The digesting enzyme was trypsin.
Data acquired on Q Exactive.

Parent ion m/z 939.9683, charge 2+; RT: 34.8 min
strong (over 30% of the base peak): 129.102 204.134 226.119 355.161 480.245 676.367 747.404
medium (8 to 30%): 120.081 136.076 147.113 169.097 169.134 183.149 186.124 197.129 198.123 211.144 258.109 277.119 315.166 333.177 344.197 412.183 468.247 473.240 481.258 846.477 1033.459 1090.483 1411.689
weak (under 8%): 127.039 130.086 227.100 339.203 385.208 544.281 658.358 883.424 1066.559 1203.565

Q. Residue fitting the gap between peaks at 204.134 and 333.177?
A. The two peaks differ by 129.043; this matches glutamate (E), residue mass 129.043.

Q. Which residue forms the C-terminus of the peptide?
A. K, lysine.

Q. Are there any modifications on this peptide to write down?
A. No.

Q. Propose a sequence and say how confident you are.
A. IPQEGSGGSGYVAPVFEGK [firm]

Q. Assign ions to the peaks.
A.
| m/z | ion |
|---|---|
| 147.113 | y1 |
| 204.134 | y2 |
| 333.177 | y3 |
| 480.245 | y4 |
| 676.367 | y6 |
| 747.404 | y7 |
| 846.477 | y8 |
| 1066.559 | y10 |
| 1411.689 | y15 |
| 883.424 | y18^2 |
| 211.144 | b2 |
| 339.203 | b3 |
| 468.247 | b4 |
| 1033.459 | b11 |
| 1203.565 | b13 |
| 129.102 | y1-H2O |
| 130.086 | y1-NH3 |
| 186.124 | y2-H2O |
| 315.166 | y3-H2O |
| 658.358 | y6-H2O |
| 183.149 | a2 |
| 169.097 | int(AP) |
| 169.134 | int(PV-CO) |
| 197.129 | int(PV) |
| 198.123 | int(PQ-CO) |
| 226.119 | int(PQ) |
| 258.109 | int(QE) |
| 277.119 | int(FE) |
| 344.197 | int(PVF) |
| 355.161 | int(PQE) |
| 412.183 | int(PQEG) |
| 473.240 | int(PVFE) |
| 120.081 | immonium F |
| 136.076 | immonium Y |

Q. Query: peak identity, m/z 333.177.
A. The annotation at m/z 333.177 is y3, which stands for the last 3 residues (EGK), charge 1+.

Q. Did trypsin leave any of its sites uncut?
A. No.

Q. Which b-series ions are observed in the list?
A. b2, b3, b4, b11 and b13.

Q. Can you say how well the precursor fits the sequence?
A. The m/z should be 939.9652 in theory, so the error is +3.2 ppm.